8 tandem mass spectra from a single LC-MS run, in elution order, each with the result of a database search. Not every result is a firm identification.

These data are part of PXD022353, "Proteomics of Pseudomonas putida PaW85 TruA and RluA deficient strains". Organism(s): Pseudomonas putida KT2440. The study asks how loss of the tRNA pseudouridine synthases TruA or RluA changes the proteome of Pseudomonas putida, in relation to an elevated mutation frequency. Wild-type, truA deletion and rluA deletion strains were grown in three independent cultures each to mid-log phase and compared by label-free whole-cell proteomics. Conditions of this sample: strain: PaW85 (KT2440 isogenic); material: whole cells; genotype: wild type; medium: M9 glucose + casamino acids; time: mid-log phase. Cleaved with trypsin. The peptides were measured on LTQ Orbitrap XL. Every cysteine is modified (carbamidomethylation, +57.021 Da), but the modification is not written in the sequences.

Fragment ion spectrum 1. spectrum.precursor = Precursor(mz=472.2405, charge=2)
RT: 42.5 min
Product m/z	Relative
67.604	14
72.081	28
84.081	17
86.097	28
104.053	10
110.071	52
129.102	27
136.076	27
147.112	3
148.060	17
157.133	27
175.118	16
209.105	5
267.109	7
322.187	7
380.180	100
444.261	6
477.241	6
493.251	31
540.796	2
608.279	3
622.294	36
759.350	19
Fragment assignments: 175.12 y1, 493.25 y4, 622.29 y5, 759.35 y6, 380.18 y6(2+), 322.19 b3, 157.13 a2, 267.11 internal HE, 86.10 immonium L/I, 110.07 immonium H
Call: AIHEGFNR (80%)

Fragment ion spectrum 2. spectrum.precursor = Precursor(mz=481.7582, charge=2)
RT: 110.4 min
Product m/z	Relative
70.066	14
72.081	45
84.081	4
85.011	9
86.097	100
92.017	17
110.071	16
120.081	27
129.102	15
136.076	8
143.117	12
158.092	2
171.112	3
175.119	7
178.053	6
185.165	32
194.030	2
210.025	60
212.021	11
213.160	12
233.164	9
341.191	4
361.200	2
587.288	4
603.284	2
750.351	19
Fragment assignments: 341.19 y3, 603.28 y5, 750.35 y6, 213.16 b2, 129.10 y1-H2O, 185.17 a2, 72.08 immonium V, 84.08 immonium K-NH3, 86.10 immonium L/I, 110.07 immonium H, 120.08 immonium F
Call: VLFFDHGK (35%)

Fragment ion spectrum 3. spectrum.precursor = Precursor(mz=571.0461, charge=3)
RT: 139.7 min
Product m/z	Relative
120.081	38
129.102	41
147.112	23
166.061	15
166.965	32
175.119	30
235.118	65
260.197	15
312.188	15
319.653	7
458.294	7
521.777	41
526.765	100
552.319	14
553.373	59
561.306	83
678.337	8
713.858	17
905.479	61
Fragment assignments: none
Call: no peptide assigned

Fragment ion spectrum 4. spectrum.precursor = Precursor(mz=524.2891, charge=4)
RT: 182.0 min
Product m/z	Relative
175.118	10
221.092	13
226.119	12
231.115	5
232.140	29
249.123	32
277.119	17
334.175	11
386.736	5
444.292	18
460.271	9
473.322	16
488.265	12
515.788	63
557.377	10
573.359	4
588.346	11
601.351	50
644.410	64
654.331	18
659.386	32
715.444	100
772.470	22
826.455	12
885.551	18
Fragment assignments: none
Call: no reliable match

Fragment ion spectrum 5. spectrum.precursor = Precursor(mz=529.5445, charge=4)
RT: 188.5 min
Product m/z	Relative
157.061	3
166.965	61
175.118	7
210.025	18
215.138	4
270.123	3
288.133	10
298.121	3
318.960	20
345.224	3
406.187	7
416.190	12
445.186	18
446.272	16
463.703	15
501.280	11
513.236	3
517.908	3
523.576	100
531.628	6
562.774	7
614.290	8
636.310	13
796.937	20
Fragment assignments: none
Call: not identified

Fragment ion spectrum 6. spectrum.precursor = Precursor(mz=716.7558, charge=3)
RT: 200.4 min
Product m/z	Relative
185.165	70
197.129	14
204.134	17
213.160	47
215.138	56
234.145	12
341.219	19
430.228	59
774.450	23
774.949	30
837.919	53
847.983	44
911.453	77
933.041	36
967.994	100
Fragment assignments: 234.15 y2, 774.45 y14(2+), 847.98 y15(2+), 933.04 y17(2+), 341.22 b4, 430.23 internal SQIT, 774.95 y14(2+) isotope
Call: LGIGLFSVSQITHHVVIISK (90%)
Chemical formula: C100H166N26O26; From protein: ATP-binding protein (PP_3988, Q88FU4)

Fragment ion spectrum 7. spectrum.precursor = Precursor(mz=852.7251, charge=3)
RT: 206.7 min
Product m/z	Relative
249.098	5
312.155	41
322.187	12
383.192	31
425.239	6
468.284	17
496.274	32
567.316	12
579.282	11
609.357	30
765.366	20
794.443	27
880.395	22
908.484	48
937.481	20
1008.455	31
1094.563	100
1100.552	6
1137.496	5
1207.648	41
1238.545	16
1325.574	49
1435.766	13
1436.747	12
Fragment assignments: 322.19 y2, 765.37 y5, 383.19 y5(2+), 880.40 y6, 1008.46 y7, 1137.50 y8, 1238.55 y9, 1325.57 y10, 937.48 b8, 1100.55 b9, 249.10 b2-NH3
Call: QHPSILFNYMSTEQDWQEFR (98%)
Chemical formula: C115H162N30O35S; From protein: Oxygen-dependent choline dehydrogenase (betA, Q88CW6)
Probable co-eluting peptide: APVDLLWNGGIGTYVK/2 at m/z 851.96, with 496.27 b5, 567.32 y5, 609.36 b6, 794.44 y8, 908.48 y9, 1094.56 y10, 1207.65 y11, 1435.77 y13

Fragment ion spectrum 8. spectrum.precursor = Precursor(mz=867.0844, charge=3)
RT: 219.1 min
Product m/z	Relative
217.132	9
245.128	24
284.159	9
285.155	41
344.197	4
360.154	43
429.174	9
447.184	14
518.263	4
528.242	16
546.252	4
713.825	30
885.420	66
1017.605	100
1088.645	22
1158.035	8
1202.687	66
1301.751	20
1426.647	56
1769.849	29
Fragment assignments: 1426.65 y12, 713.83 y12(2+), 1769.85 y15, 885.42 y15(2+), 1158.04 y20(2+), 285.16 b3, 217.13 internal PF-CO, 245.13 internal PF, 284.16 internal SVP, 344.20 internal VPF, 360.15 internal PFD, 447.18 internal PFDS, 546.25 internal PFDSV
Call: NGLPFDSVPFVPASEHWQGPFDR (60%)